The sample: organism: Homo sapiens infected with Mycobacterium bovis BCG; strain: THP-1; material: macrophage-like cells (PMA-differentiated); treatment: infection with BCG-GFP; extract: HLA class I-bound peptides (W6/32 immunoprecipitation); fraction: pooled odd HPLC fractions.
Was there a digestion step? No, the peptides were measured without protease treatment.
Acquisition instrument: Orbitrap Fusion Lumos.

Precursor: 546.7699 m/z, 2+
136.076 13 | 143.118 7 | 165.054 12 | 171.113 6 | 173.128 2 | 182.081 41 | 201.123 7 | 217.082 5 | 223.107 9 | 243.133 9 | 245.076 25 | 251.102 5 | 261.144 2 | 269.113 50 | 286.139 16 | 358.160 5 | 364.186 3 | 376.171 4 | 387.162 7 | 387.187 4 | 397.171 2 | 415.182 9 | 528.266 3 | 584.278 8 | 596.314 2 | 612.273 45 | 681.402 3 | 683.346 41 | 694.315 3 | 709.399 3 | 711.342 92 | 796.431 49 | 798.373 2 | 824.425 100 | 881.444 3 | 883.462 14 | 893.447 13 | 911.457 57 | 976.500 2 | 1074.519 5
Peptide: DDRPQVLSY (confidence 0.99)
Modified residues: none; Calculated monoisotopic mass: 1091.5247 Da; Bond coverage: 5 of 8; Protein: Cullin-7 (CUL7, Q14999); Position in protein: 1638-1646; Precursor neutral mass: 1091.525 Da; Stretches of unproven order: D1-R3, P4-Q5
Fragment annotation: 824.43 is b7 | 711.34 is b6 | 911.46 is b8 | 269.11 is y2 | 796.43 is a7 | 612.27 is b5 | 182.08 is y1 | 683.35 is a6 | 883.46 is a8 | 893.45 is b8-H2O | 136.08 is immonium Y | 584.28 is a5 | 387.16 is b3 | 201.12 is int LS | 251.10 is y2-H2O | 694.32 is b6-NH3 | 364.19 is y3-H2O | 173.13 is int LS-CO